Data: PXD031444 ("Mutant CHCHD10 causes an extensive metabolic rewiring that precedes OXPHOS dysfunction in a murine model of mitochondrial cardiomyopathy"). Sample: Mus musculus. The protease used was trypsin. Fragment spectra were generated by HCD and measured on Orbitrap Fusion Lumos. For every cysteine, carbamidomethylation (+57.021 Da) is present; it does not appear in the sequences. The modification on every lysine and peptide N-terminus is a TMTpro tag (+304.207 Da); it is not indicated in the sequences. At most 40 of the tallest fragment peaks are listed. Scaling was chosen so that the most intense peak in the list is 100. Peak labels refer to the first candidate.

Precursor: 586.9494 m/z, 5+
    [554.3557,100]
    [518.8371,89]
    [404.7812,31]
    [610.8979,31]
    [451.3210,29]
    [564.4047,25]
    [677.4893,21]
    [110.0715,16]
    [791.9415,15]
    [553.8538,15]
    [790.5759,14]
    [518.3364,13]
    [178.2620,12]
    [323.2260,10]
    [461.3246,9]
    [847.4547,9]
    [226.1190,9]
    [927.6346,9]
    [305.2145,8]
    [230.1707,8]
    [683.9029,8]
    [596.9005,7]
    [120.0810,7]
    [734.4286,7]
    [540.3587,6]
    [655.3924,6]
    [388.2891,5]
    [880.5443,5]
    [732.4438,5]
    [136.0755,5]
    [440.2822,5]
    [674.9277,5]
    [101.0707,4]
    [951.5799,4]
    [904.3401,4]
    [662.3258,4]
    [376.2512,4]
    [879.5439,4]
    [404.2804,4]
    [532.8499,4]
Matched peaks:
mz,ion
451.3210,y1 +K
564.4047,y2 +L
677.4893,y3 +L
790.5759,y4 +L
927.6346,y5 +H
532.8499,y6^2 +H
655.3924,y8^2 +MN
683.9029,y9^2 +G
734.4286,y10^2 +T
791.9415,y11^2 +D
376.2512,b1 +A
404.7812,b2^2 +K
461.3246,b3^2 +L
518.8371,b4^2 +D
554.3557,b5^2 +A
610.8979,b6^2 +L
674.9277,b7^2 +Q
732.4438,b8^2 +D
847.4547,y12-NH3^2
101.0707,immonium Q
110.0715,immonium H
305.2145,intact tag
First choice: AKLDALQDTGMNHHLLLK [very high]
PTMs: only the fixed ones | Molecular formula: C112[13C]21H223N29[15N]6O35S | Calculated monoisotopic mass: 2929.6993 Da | Precursor mass error: +3.9 ppm | Matched intensity: 78% | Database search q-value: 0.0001 | Protein: Nucleobindin-2 (Nucb2, P81117) | Protein positions: 120-137 | Protein's organism: Mus musculus | Residues whose order the peaks leave open: M11-N12